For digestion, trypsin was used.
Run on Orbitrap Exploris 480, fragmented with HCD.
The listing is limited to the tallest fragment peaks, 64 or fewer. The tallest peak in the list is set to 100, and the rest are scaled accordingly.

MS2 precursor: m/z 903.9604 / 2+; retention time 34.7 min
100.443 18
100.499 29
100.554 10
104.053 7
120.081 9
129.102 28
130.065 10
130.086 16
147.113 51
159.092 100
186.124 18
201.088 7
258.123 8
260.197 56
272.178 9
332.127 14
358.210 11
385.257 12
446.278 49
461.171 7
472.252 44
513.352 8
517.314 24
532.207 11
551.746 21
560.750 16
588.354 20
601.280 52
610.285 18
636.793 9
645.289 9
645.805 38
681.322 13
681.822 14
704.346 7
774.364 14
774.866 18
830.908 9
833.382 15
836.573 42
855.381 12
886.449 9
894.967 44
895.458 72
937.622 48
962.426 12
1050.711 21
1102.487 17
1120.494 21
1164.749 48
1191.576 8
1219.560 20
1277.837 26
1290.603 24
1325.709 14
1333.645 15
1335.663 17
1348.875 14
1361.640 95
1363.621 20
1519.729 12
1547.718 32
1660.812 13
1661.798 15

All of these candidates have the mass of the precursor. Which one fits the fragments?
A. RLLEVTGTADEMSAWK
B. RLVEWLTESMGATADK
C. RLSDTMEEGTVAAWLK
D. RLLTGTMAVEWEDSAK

The peptide is RLSDTMEEGTVAAWLK (C). Ion types: b and y; matched: 3 for A, 3 for B, 22 for C and 3 for D.

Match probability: 0.99
Fragment assignments: immonium W (159.092), b13 (1361.640), y2 (260.197), b11-H2O²⁺ (601.280), y1 (147.113), y3 (446.278), b4 (472.252), b12²⁺ (645.805), b14 (1547.718), y1-H2O (129.102), y4 (517.314), b12 (1290.603), b10-H2O²⁺ (551.746), b10 (1120.494), b11 (1219.560), y5 (588.354), b14²⁺ M+1 (774.866), b11²⁺ (610.285), b10-H2O (1102.487), y12 (1335.663), b10²⁺ (560.750), y1-NH3 (130.086), b7 (833.382), a13 (1333.645), b14²⁺ (774.364), b13²⁺ M+1 (681.822), b13²⁺ (681.322), b15 (1660.812), b8 (962.426), a14 (1519.729), b15²⁺ (830.908), b12-H2O²⁺ (636.793), internal AW (258.123), a11 (1191.576), immonium M (104.053), b6 (704.346)